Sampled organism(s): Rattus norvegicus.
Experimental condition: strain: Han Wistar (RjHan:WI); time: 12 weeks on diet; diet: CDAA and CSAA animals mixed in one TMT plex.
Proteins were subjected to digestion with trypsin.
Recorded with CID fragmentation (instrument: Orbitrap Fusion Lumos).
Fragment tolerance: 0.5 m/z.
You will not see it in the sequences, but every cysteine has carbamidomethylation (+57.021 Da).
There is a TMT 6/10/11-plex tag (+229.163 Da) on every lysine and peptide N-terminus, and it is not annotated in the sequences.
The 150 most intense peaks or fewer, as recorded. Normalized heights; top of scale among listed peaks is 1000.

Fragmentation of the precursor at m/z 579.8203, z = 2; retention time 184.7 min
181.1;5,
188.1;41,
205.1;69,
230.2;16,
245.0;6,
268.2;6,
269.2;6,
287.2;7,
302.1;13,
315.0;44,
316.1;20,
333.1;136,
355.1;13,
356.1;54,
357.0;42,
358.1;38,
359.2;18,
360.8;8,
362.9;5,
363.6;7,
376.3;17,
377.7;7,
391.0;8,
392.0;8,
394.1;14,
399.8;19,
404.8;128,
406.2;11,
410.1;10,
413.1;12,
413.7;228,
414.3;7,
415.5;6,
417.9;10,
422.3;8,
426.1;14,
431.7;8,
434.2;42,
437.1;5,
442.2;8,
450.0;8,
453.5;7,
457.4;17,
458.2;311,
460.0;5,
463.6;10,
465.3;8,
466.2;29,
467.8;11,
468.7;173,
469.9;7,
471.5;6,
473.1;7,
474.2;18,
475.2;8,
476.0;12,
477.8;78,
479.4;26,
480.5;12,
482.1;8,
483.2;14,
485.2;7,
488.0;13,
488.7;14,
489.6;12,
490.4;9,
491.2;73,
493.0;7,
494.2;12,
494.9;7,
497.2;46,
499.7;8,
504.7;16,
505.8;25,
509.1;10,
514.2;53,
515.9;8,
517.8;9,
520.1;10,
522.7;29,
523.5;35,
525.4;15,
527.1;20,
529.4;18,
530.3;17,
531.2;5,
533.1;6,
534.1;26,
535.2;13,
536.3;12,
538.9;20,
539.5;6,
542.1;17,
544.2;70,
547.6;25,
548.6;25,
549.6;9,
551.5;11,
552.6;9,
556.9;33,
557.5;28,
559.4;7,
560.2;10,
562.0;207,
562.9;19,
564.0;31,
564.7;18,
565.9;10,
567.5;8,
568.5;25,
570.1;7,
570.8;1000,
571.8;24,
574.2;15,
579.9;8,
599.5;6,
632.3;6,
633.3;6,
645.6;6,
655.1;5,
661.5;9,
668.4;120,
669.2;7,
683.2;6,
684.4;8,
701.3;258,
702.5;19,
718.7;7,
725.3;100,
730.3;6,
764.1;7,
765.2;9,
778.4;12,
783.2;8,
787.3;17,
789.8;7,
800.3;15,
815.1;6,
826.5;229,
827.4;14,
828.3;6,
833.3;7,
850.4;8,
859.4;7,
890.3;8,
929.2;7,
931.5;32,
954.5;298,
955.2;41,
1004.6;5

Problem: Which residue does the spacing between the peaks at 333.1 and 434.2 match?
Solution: gap=101.1; residue=threonine (T); residue mass=101.0

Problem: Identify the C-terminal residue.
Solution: Tryptophan, written W.

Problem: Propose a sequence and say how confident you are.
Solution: EVPLGTQW
Confidence in the match: 0.99

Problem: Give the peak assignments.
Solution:
188.1  y1-NH3
205.1  y1
315.0  y2-H2O
333.1  y2
434.2  y3
458.2  b2
491.2  y4
570.8  p-H2O++
668.4  b4
669.2  b4 M+1
701.3  y6
702.5  y6 M+1
725.3  b5
826.5  b6
827.4  b6 M+1
954.5  b7

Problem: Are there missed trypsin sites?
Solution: Missed sites: 0.

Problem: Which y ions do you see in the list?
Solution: y1, y2, y3, y4 and y6.